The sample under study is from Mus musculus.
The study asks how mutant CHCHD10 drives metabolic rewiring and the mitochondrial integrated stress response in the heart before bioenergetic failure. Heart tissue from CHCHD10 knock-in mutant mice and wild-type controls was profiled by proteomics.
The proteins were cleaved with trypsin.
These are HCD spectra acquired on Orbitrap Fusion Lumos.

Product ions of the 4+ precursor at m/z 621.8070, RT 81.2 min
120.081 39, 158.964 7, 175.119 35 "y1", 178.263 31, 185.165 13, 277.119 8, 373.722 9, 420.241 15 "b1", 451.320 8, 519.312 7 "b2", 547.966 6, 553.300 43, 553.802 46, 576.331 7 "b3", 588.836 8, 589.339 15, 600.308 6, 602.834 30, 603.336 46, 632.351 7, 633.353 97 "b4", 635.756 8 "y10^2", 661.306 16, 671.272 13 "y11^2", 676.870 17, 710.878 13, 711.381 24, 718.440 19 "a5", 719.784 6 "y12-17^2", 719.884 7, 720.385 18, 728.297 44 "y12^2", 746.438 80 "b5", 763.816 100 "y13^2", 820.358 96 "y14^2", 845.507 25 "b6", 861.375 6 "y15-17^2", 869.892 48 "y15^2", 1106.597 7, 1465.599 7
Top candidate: (tmtpro)-DVGGIVLANAC(cam)GPC(cam)IGQWDR with a sodium ion in place of a proton (+21.982 Da); the site is not settled
Conf.: high
Other possibilities: n/a
Organism: Mus musculus